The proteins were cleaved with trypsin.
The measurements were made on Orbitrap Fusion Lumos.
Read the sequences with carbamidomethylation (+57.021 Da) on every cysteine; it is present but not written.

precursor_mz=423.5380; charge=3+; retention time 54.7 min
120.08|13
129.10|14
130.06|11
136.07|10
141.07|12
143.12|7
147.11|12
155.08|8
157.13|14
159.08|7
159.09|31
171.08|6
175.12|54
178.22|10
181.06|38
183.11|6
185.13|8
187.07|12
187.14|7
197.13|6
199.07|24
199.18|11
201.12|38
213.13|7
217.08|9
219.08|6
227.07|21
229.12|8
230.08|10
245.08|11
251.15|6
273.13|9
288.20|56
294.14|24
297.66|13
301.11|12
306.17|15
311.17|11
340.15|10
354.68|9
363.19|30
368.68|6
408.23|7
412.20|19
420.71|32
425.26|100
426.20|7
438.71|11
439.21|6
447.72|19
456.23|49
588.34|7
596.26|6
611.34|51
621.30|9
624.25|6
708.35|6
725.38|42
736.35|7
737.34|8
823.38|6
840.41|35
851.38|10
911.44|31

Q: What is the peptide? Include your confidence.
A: EDLADNWHIR
Confidence in the match: secure

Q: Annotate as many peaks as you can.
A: 157.13 (internal-LA-CO), 159.08 (internal-AD-CO), 159.09 (immonium W), 175.12 (y1), 185.13 (internal-LA), 187.07 (internal-AD), 201.12 (internal-DL-CO), 213.13 (y3^2+), 217.08 (a2), 227.07 (b2-H2O), 229.12 (internal-DL), 230.08 (internal-DN), 245.08 (b2), 251.15 (internal-HI), 288.20 (y2), 297.66 (y4-NH3^2+), 301.11 (internal-ADN), 306.17 (y4^2+), 340.15 (b3-H2O), 354.68 (y5-NH3^2+), 363.19 (y5^2+), 408.23 (y3-NH3), 412.20 (y6-NH3^2+), 420.71 (y6^2+), 425.26 (y3), 447.72 (y7-NH3^2+), 456.23 (y7^2+), 611.34 (y4), 708.35 (y5-NH3), 725.38 (y5), 823.38 (y6-NH3), 840.41 (y6), 911.44 (y7)

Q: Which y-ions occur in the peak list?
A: y1, y2, y3, y4, y5, y6 and y7.